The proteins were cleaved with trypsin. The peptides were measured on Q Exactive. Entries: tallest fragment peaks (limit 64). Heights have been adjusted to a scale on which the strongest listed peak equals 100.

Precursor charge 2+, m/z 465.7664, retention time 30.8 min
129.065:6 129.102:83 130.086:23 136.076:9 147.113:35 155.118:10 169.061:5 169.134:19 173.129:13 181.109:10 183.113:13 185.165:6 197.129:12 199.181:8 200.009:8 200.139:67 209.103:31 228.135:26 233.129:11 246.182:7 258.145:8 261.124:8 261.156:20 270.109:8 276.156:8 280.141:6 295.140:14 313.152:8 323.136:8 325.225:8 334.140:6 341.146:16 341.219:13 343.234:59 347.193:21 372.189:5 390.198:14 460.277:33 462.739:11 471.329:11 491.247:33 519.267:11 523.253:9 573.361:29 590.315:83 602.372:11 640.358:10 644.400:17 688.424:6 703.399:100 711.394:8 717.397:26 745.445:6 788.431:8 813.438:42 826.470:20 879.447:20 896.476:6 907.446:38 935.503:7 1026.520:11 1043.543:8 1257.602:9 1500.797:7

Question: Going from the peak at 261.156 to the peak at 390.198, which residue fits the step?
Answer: The difference is 129.042, which corresponds to glutamate (E), residue mass 129.043.

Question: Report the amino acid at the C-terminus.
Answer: K = lysine.

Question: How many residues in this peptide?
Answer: It has 9 residues.

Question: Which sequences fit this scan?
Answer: NLIVTEGGK (0.99)

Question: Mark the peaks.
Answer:
129.102,y1-H2O
130.086,y1-NH3
147.113,y1
200.139,a2
228.135,b2
261.156,y3
341.219,b3
372.189,y4-H2O
390.198,y4
491.247,y5
590.315,y6
703.399,y7